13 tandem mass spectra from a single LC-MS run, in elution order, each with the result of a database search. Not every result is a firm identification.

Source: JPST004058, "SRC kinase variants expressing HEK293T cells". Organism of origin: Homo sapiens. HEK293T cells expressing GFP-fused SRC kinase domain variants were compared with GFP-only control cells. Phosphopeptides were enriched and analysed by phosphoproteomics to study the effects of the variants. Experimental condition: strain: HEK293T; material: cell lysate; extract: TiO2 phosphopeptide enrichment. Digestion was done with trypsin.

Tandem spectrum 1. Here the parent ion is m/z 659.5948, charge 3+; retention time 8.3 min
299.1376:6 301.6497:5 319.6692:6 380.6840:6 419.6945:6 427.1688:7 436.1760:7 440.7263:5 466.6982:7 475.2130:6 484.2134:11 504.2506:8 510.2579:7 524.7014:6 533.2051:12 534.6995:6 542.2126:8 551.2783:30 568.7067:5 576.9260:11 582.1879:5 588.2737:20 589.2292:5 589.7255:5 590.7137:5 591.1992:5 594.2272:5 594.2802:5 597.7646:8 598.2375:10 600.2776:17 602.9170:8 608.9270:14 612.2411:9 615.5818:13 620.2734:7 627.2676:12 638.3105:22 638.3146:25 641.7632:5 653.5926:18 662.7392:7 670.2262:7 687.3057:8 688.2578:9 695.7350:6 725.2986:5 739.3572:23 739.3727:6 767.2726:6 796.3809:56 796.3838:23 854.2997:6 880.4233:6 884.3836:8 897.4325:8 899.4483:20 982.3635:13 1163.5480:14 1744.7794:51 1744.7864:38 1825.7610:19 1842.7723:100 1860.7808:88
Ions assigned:
  551.2783 y5
  638.3105 y6 +S
  739.3572 y7 +T
  796.3809 y8 +G
  897.4325 y9 +T
  591.1992 b10^2
  670.2262 b12^2 +GT
  600.2776 b6-98
  687.3057 b7-98
  767.2726 b7-18
  854.2997 b8-98
  982.3635 b9-98
  542.2126 b10-98^2
  582.1879 b10-18^2
  653.5926 precursor-18^3
Candidate sequences:
* SRTGS[Phospho]ESS[Phospho]QTGTSTTSSR - 0.30
* S[Phospho]RTGSESS[Phospho]QTGTSTTSSR - 0.25
* SRT[Phospho]GSESS[Phospho]QTGTSTTSSR - 0.10
* SRTGSES[Phospho]S[Phospho]QTGTSTTSSR - 0.05
Observed mass: 1975.763 Da

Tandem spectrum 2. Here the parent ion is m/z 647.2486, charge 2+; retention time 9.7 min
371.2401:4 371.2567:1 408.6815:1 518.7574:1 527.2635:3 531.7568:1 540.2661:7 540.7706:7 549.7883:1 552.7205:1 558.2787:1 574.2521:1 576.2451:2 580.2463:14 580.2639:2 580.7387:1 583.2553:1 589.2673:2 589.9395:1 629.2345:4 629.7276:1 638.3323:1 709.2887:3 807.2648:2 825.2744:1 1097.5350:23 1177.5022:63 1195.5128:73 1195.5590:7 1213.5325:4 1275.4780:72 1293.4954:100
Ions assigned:
  371.2401 y3 +PVR
  825.2744 b7-98
  1293.4954 precursor
Candidate sequences:
* ES[Phospho]SRDTS[Phospho]PVR - 0.25
* ESS[Phospho]RDTS[Phospho]PVR - 0.20
* ESSRDT[Phospho]S[Phospho]PVR - 0.05
Observed mass: 1292.483 Da

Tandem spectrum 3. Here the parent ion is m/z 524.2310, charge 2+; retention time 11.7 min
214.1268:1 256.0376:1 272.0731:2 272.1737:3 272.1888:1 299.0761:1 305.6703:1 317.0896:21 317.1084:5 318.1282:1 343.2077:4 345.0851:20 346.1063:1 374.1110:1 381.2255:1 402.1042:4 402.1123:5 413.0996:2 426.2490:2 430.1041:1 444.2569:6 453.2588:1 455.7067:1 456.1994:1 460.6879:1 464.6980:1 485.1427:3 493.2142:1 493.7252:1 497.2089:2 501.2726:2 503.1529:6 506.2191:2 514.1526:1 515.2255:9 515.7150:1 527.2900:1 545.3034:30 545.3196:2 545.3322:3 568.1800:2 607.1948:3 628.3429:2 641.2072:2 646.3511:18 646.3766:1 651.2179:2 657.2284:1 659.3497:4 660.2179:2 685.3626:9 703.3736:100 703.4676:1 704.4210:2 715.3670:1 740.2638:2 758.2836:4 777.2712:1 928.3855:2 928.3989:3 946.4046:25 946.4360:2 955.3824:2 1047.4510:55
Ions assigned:
  272.1737 y2 +PR
  343.2077 y3 +A
  444.2569 y4 +T
  545.3034 y5 +T
  646.3511 y6 +T
  703.3736 y7 +G
  946.4046 y8 +Y[Phospho]
  345.0851 b2 +TY[Phospho]
  402.1042 b3 +G
  503.1529 b4 +T
  426.2490 y4-18
  527.2900 y5-18
  628.3429 y6-18
  685.3626 y7-18
  928.3989 y8-18
  464.6980 y8-18^2
  485.1427 b4-18
  758.2836 b7-18
  317.0896 a2
  374.1110 a3
  515.2255 precursor-18^2
  515.7150 precursor-17^2
  1047.4510 precursor
Candidate sequences:
* TY[Phospho]GTTTAPR - 0.99
PTMs: phosphorylation on Y2
Calculated monoisotopic mass: 1046.4434 Da
Backbone bonds with an ion: 7 of 8
Observed mass: 1046.447 Da

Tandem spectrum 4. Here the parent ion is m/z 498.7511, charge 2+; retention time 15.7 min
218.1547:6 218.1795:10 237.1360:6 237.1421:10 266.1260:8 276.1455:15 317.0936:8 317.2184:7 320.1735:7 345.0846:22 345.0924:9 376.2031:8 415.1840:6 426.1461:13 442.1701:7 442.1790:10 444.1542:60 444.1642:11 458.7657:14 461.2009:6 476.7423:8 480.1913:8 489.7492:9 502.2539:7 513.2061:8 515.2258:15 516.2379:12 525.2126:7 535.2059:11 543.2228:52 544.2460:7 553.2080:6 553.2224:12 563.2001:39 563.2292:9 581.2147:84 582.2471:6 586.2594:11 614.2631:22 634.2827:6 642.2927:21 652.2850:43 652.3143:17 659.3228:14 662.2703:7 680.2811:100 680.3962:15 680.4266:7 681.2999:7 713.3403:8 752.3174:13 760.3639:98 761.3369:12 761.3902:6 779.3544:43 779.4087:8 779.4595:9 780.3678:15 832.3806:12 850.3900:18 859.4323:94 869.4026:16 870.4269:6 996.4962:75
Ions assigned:
  317.2184 y3 +VAK
  659.3228 y5 +Y[Phospho]V
  760.3639 y6 +T
  859.4323 y7 +V
  237.1360 b2 +HV
  581.2147 b4 +TY[Phospho]
  680.2811 b5 +V
  779.3544 b6 +V
  850.3900 b7 +A
  642.2927 y5-17
  320.1735 b3-18
  563.2001 b4-18
  662.2703 b5-18
  761.3369 b6-18
  832.3806 b7-18
  553.2224 a4
  652.2850 a5
  489.7492 precursor-18^2
  996.4962 precursor
  317.0936 TY[Phospho]-28 internal
  345.0846 TY[Phospho] internal
  426.1461 VTY[Phospho]-18 internal
  442.1790 Y[Phospho]VV internal
  444.1542 VTY[Phospho] internal
  543.2228 VTY[Phospho]V internal
Candidate sequences:
* HVTY[Phospho]VVAK - 0.99
PTMs: phosphorylation on Y4
Calculated monoisotopic mass: 995.4841 Da
Backbone bonds with an ion: 7 of 7
Observed mass: 995.488 Da

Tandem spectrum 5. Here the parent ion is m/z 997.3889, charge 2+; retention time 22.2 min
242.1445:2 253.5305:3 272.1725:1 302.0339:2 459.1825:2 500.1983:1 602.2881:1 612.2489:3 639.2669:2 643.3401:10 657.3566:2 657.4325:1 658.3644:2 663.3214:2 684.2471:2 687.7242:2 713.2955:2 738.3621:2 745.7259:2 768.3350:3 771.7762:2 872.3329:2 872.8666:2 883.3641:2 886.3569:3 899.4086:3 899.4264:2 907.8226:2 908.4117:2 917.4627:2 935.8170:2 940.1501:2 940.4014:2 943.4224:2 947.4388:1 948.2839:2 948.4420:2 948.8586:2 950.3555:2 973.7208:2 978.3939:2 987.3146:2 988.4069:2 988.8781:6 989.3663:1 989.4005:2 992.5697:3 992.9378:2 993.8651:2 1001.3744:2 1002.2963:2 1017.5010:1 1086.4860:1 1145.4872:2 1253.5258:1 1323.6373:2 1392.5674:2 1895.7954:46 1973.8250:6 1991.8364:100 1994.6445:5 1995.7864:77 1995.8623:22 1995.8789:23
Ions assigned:
  643.3401 y5
  1253.5258 y10
  684.2471 b5
  978.3939 y8-17
  988.8781 precursor-17^2
Candidate sequences:
* RS[Phospho]SLC[Carbamidomethyl]GEEQGS[Phospho]PEELR - 0.35
* RSS[Phospho]LC[Carbamidomethyl]GEEQGS[Phospho]PEELR - 0.25
Observed mass: 1992.763 Da

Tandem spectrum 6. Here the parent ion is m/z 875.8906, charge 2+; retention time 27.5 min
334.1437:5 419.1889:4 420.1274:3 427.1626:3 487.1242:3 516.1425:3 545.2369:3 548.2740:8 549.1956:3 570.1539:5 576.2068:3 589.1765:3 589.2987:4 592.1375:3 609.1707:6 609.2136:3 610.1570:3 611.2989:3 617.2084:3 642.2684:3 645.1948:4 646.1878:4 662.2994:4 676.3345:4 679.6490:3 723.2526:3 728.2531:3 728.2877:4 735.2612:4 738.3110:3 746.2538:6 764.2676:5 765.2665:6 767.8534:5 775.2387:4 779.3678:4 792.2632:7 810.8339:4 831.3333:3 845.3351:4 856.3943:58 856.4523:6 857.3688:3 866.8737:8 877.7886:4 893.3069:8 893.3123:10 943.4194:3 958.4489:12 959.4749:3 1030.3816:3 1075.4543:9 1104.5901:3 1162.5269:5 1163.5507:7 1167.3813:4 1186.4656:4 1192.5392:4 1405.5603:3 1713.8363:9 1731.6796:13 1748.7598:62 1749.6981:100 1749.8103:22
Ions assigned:
  1075.4543 y8
  548.2740 b5
  676.3345 b6 +Q
  1186.4656 y9-17
  866.8737 precursor-18^2
Candidate sequences:
* YLAEAQGT[Phospho]YEELQR - 0.40
* YLAEAQGTY[Phospho]EELQR - 0.15
Observed mass: 1749.767 Da

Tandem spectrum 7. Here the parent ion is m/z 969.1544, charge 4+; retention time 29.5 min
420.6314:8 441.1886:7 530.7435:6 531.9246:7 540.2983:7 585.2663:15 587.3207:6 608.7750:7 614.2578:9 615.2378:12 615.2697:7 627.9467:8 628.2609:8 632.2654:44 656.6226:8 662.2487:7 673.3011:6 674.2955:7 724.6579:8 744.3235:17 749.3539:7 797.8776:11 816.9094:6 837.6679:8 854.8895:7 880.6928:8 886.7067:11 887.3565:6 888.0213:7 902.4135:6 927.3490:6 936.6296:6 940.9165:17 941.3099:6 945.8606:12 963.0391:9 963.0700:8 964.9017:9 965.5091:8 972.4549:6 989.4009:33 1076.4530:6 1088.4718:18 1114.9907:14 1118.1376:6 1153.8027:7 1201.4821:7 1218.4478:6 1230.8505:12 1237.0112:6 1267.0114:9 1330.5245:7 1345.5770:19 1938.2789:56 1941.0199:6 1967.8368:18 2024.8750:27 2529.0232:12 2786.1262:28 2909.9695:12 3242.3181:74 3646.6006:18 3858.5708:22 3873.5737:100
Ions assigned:
  540.2983 y10^2
  531.9246 y14^3
  854.8895 y15^2 +D
  940.9165 y17^2 +GD
  1967.8368 y18 +S
  656.6226 y18^3
  2024.8750 y19 +G
  724.6579 y20^3 +F
  1114.9907 y21^2 +G
  2529.0232 y23 +GY[Phospho]
  2786.1262 y25 +QE
  3242.3181 y29
  632.2654 b7
  989.4009 b10 +PME
  1088.4718 b11 +V
  1345.5770 b13 +QE
  614.2578 b7-18
  615.2378 b7-17
  964.9017 precursor-17^4
  3873.5737 precursor
Candidate sequences:
* QGSGSSQPMEVQEGY[Phospho]GFGSGDDPY[Phospho]SSAEPHVSGVKR - 0.90
PTMs: phosphorylation on Y15 and phosphorylation on Y24
Calculated monoisotopic mass: 3872.5663 Da
Backbone bonds with an ion: 12 of 35
Observed mass: 3872.588 Da

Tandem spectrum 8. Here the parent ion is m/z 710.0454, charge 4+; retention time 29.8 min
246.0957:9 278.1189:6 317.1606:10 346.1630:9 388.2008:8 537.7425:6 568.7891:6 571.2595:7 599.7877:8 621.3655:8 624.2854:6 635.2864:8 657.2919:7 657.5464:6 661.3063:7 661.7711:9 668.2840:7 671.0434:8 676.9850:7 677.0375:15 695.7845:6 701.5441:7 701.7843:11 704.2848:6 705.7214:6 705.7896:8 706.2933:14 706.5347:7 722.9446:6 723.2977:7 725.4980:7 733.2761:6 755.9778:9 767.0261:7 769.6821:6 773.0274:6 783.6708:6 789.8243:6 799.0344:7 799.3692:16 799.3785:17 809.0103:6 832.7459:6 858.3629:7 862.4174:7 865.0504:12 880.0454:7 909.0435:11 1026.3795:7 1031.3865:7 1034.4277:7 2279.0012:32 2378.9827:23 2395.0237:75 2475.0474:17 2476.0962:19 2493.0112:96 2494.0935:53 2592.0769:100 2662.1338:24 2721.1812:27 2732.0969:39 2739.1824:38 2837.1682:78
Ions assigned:
  388.2008 y6^2
  1026.3795 y16^2
  2493.0112 y20
  2592.0769 y21 +V
  537.7425 y9-98^2
  733.2761 y12-98^2
  789.8243 y13-98^2
  858.3629 y14-98^2
  1034.4277 y17-98^2
  2395.0237 y20-98
  2494.0935 y21-98
  317.1606 a3
  705.7896 precursor-17^4
  2837.1682 precursor
Candidate sequences:
* NMVDLVNTHHLHS[Phospho]SS[Phospho]DDEDDRLK - 0.40
* NMVDLVNTHHLHSS[Phospho]S[Phospho]DDEDDRLK - 0.35
* NMVDLVNTHHLHS[Phospho]S[Phospho]SDDEDDRLK - 0.10
Observed mass: 2836.152 Da

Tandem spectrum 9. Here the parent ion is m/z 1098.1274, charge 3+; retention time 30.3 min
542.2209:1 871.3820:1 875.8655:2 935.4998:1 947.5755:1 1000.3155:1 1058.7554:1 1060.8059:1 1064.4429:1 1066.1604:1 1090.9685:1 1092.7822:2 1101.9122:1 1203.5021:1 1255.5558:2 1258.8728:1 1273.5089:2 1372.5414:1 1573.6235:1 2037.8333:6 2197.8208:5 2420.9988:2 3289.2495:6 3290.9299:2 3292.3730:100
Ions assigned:
  542.2209 y4
  871.3820 y7 +LDT
  1255.5558 y11
  875.8655 b18^2
  2037.8333 b21 +DTA
  1573.6235 b31^2
  3292.3730 precursor
Candidate sequences:
* GARPPAAGPGGDEDEDEEDTAPESALDTS[Phospho]LDK - 0.55
Observed mass: 3291.360 Da

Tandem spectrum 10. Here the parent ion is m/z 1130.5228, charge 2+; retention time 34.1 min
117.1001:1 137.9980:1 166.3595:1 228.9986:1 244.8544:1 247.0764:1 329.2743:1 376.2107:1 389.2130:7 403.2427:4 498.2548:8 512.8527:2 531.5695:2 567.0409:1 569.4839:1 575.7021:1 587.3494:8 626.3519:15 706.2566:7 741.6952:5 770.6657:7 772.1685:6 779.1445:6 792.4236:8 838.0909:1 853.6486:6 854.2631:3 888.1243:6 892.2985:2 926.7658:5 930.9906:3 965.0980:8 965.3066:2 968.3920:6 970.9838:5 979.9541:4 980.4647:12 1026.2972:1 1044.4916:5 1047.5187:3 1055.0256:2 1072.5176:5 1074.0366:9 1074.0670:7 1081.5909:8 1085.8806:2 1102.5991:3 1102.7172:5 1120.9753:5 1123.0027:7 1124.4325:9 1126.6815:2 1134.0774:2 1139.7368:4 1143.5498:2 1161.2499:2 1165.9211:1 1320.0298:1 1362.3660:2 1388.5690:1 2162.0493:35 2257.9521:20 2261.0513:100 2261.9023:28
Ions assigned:
  1102.5991 y10
  979.9541 y17^2
  1044.4916 y18^2 +E
  498.2548 b5
  626.3519 b6 +K
  792.4236 b8-98
Candidate sequences:
* TAEPVKS[Phospho]PTS[Phospho]PTQNLFPASK - 0.55
* TAEPVKS[Phospho]PTSPTQNLFPAS[Phospho]K - 0.15
* TAEPVKS[Phospho]PT[Phospho]SPTQNLFPASK - 0.10
Observed mass: 2259.031 Da

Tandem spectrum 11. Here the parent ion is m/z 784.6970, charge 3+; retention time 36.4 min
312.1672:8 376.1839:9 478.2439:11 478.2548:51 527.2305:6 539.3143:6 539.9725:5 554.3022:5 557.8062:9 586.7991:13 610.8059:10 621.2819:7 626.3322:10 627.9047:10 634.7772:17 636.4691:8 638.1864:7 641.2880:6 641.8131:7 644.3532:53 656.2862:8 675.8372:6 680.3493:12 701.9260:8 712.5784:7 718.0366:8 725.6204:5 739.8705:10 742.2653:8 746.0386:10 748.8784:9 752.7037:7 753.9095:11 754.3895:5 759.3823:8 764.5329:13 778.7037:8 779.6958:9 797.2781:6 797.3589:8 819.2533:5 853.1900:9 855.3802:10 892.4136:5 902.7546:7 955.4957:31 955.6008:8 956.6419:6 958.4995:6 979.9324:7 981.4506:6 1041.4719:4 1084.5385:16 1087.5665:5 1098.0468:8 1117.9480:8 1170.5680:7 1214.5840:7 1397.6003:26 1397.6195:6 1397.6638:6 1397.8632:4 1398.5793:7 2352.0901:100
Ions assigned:
  644.3532 y5
  759.3823 y6 +D
  955.4957 y8 +PV
  478.2548 y8^2
  1084.5385 y9 +E
  634.7772 b11^2
  1397.6003 b12 +E
  797.3589 b14^2 +PV
  892.4136 y15-17^2
  1170.5680 b11-98
  778.7037 precursor-18^3
  2352.0901 precursor
Candidate sequences:
* TGLS[Phospho]IRSSQEEEPVDPQLMR - 0.20
* TGLSIRSS[Phospho]QEEEPVDPQLMR - 0.15
* T[Phospho]GLSIRSSQEEEPVDPQLMR - 0.15
* TGLSIRS[Phospho]SQEEEPVDPQLMR - 0.10
Observed mass: 2351.069 Da

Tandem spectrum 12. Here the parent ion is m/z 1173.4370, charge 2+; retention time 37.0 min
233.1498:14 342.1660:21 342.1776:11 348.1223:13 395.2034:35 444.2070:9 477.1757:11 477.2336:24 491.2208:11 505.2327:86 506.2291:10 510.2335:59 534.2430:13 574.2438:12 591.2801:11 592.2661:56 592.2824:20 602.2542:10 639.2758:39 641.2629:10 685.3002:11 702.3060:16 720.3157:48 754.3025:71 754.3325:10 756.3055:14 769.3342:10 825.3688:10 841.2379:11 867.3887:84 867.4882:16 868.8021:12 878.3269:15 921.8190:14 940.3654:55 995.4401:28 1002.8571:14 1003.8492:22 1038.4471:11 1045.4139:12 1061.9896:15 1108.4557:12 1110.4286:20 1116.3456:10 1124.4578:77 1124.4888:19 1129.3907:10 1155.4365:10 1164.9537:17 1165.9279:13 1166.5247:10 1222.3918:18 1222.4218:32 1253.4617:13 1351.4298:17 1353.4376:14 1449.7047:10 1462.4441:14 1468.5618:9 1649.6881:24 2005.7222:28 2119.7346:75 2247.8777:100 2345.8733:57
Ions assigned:
  1222.4218 y10
  477.2336 b4
  1124.4578 b10
Candidate sequences:
* YAEISSDEDNDSDEAFES[Phospho]SR - 0.25
* YAEISSDEDNDSDEAFESS[Phospho]R - 0.20
* YAEISSDEDNDS[Phospho]DEAFESSR - 0.15
Observed mass: 2344.859 Da

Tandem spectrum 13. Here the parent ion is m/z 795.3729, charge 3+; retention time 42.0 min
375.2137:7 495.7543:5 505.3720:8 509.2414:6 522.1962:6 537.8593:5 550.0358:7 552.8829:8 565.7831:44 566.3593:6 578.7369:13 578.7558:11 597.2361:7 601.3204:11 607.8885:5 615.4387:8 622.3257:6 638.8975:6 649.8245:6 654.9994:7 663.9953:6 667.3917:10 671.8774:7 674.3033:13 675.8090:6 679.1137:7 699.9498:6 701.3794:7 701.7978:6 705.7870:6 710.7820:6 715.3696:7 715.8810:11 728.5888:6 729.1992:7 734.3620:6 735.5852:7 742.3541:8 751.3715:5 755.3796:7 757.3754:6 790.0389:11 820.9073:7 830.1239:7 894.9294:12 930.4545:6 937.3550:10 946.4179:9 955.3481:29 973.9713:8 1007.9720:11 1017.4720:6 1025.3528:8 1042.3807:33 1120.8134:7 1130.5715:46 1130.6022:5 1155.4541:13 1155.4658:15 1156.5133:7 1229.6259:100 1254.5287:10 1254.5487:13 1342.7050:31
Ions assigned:
  597.2361 y5
  955.3481 y8 +DNE
  1042.3807 y9 +S
  1155.4658 y10 +L
  1254.5287 y11 +V
  1017.4720 b9
  509.2414 b9^2
  565.7831 b10^2 +I
  1229.6259 b11 +V
  1342.7050 b12 +L
  715.3696 b13^2 +S
  742.3541 y7-98
  1025.3528 y9-17
  674.3033 b6-18
  820.9073 b15-18^2
  1007.9720 b19-98^2
Candidate sequences:
* GRLT[Phospho]PSPDIIVLSDNEASS[Phospho]PR - 0.35
* GRLTPS[Phospho]PDIIVLSDNEASS[Phospho]PR - 0.35
* GRLT[Phospho]PSPDIIVLSDNEAS[Phospho]SPR - 0.10
* GRLTPS[Phospho]PDIIVLSDNEAS[Phospho]SPR - 0.10
Observed mass: 2383.097 Da